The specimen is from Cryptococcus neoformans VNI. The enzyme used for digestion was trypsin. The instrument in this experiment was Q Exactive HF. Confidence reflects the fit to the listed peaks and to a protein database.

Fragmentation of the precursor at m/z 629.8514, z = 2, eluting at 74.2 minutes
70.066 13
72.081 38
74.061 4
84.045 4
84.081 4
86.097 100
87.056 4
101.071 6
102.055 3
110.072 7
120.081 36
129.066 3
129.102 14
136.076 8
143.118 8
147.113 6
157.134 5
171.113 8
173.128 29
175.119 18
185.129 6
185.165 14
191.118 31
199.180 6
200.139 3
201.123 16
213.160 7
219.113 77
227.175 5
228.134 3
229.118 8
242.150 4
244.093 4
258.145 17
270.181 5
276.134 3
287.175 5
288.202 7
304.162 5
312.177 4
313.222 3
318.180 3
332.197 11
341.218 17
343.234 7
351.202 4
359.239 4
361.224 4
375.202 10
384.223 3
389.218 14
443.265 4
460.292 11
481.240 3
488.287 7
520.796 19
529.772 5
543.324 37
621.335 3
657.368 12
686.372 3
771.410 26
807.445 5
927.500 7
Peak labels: y1 +R = 175.119, y2 +L = 288.202, y3 +A = 359.239, y5 +PS = 543.324, y6 +N = 657.368, y7 +N = 771.410, y9 +GV = 927.500, y10(2+) +L = 520.796, b2 +FA = 219.113, b3 +L = 332.197, b4 +G = 389.218, b5 +V = 488.287, a2 = 191.118, a4 = 361.224, a5 = 460.292, parent-17(2+) = 621.335, int(LG-28) = 143.118, int(AL-28) = 157.134, int(LG) = 171.113, int(AL) = 185.129, int(ALG) = 242.150, int(LGV) = 270.181, int(ALGV) = 341.218, int(LGVN) = 384.223, imm P = 70.066, imm V = 72.081, imm L/I = 86.097, imm N = 87.056, imm F = 120.081
First choice: FALGVNNPSALR (prob. 99%)
Modifications: none
Elemental formula: C56H91N17O16
Matched intensity: 70%
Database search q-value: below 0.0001
Protein: Transitional endoplasmic reticulum ATPase (CNAG_04851, J9VXL1)
Position in protein: 456-467
Organism: Cryptococcus neoformans
Neutral mass: 1257.688 Da
Stretches of unproven order: F1-A2, P8-S9